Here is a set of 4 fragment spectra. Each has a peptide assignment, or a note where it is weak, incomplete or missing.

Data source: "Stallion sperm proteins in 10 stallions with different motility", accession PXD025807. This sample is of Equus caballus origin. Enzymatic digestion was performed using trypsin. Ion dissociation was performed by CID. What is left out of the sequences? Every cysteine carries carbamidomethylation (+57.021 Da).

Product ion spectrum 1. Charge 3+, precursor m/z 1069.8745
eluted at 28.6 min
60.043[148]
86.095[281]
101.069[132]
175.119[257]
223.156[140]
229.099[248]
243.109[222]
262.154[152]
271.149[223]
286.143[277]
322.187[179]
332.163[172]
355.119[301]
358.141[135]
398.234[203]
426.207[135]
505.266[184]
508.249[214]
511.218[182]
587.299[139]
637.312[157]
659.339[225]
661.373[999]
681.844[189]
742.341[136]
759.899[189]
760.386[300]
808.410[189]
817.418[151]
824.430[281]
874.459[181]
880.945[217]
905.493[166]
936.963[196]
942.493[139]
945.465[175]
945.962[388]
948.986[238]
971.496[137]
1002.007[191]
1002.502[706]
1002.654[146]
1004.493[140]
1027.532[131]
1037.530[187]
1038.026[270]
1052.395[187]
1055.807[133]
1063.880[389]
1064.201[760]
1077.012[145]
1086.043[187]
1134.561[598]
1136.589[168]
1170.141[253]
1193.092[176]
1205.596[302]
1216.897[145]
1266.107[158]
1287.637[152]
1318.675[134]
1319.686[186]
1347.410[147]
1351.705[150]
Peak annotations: 86.095 imm. L/I, 175.119 y1, 229.099 PM internal, 243.109 NQ internal, 322.187 y2, 358.141 EPM internal, 508.249 b5, 661.373 y5, 681.844 b12²⁺, 759.899 b14²⁺, 808.410 b15-NH3²⁺, 824.430 y6, 874.459 b8-H2O, 880.945 b16²⁺, 936.963 b17-NH3²⁺, 945.465 b17²⁺, 945.962 b17²⁺ M+1, 971.496 y7, 1002.007 b18²⁺, 1004.493 b9-NH3, 1037.530 b19²⁺, 1038.026 b19²⁺ M+1, 1063.880 precursor-H2O³⁺, 1064.201 precursor-NH3³⁺, 1134.561 y8, 1205.596 y9, 1318.675 y10, 1319.686 y10 M+1
Best hit: EGIHAQQKEPMIGVNQELAYFYPELFR
Probability correct: 0.90
Chemical formula: C147H219N37O42S; Precursor error: +4.9 ppm; Precursor neutral mass: 3206.602 Da

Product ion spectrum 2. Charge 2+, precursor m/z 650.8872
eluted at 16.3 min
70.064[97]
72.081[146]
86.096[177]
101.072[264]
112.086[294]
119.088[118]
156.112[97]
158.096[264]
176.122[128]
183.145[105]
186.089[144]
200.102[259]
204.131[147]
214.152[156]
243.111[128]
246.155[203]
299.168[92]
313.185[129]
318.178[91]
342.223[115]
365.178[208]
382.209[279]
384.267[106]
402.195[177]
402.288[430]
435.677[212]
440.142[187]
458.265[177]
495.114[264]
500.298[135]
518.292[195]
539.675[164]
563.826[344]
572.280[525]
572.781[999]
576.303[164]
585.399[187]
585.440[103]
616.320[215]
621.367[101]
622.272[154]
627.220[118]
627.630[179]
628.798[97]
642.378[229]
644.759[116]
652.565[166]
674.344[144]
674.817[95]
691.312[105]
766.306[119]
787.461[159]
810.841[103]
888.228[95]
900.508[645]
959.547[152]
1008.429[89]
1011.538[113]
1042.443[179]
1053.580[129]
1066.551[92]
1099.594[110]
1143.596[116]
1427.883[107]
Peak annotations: none
Best hit: no peptide assigned
Precursor neutral mass: 1299.760 Da

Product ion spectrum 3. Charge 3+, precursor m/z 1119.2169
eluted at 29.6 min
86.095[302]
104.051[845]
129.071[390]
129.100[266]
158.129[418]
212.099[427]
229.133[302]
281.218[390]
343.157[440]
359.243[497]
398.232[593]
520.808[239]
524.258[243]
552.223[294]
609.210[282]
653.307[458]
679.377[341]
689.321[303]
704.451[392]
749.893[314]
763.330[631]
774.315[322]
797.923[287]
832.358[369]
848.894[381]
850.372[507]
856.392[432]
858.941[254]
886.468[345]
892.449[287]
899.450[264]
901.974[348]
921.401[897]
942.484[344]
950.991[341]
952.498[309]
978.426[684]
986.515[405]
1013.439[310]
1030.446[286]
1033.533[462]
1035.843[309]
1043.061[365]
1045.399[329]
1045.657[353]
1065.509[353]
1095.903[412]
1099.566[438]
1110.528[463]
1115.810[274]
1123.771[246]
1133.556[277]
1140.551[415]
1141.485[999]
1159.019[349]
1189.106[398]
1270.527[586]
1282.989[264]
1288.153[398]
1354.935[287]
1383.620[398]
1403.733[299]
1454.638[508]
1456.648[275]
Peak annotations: none
Best hit: no confident match
Precursor neutral mass: 3354.629 Da
A peptide near this m/z would explain some peaks: VLGAHILGPGAGEMVNEAALALEYGASCEDIAR [z=3] - 359.243 y3, 704.451 b7, 850.372 y7, 978.426 y9, 1383.620 y12

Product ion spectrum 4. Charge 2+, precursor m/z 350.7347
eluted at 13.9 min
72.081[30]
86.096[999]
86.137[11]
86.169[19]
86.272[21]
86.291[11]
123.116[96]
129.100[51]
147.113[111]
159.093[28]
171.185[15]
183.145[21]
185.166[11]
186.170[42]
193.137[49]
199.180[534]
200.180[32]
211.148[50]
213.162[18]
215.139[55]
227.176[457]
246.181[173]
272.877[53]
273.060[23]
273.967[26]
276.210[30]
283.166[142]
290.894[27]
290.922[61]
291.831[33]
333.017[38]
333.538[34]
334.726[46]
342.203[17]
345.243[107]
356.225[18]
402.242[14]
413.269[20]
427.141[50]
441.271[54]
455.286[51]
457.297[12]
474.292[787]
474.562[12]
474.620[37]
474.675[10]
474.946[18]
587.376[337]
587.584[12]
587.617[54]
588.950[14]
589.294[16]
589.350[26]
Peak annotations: none
Best hit: no peptide assigned
Precursor neutral mass: 699.455 Da